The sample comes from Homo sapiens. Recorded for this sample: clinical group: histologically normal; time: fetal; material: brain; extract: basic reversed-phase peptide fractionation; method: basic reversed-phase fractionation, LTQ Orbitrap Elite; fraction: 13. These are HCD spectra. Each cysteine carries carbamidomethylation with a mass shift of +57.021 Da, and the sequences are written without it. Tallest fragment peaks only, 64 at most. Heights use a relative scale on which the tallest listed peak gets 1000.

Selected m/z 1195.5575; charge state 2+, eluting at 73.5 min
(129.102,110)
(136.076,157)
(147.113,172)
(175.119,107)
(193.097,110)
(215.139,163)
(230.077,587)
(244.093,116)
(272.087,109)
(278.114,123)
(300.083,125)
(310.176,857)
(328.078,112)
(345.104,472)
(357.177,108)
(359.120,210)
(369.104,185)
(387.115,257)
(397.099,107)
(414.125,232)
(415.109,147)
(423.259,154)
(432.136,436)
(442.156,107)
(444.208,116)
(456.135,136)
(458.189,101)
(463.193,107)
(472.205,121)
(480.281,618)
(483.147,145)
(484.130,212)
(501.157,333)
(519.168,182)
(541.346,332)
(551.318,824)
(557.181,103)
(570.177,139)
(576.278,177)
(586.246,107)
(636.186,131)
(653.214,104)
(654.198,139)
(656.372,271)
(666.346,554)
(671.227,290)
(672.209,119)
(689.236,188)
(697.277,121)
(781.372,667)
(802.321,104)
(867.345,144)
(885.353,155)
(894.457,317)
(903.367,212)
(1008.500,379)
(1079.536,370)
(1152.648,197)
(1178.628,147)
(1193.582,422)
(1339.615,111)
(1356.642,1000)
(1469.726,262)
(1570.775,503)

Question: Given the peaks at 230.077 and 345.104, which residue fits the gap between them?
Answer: The two peaks differ by 115.027; this matches aspartate (D), residue mass 115.027.

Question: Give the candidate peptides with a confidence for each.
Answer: {"NDDSSSTLTIYNANIDDAGIYK": "99%"}

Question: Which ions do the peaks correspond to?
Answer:
- y1-H2O, 129.102
- Y immonium, 136.076
- y1, 147.113
- int TL, 215.139
- b2, 230.077
- int DAG, 244.093
- int YN, 278.114
- y2, 310.176
- b3-NH3, 328.078
- b3, 345.104
- int DAGI, 357.177
- int DDAG, 359.120
- b4-H2O, 414.125
- b4-NH3, 415.109
- y3, 423.259
- b4, 432.136
- int NIDD, 458.189
- int YNAN, 463.193
- y4, 480.281
- b5-H2O, 501.157
- b5, 519.168
- y5, 551.318
- y6, 666.346
- b7-H2O, 689.236
- y7, 781.372
- b8-H2O, 802.321
- y8, 894.457
- b9-H2O, 903.367
- y9, 1008.500
- y10, 1079.536
- y11, 1193.582
- y12-NH3, 1339.615
- y12, 1356.642
- y13, 1469.726
- y14, 1570.775

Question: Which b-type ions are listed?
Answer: b2, b3, b4 and b5.

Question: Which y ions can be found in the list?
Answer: y1, y2, y3, y4, y5, y6, y7, y8, y9, y10, y11, y12, y13 and y14.

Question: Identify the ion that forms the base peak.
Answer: m/z 1356.642 is due to y12, that is, the last 12 residues (YNANIDDAGIYK), charge 1+.

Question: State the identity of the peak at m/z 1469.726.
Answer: At m/z 1469.726 the ion is y13, which denotes the last 13 residues (IYNANIDDAGIYK), charge 1+.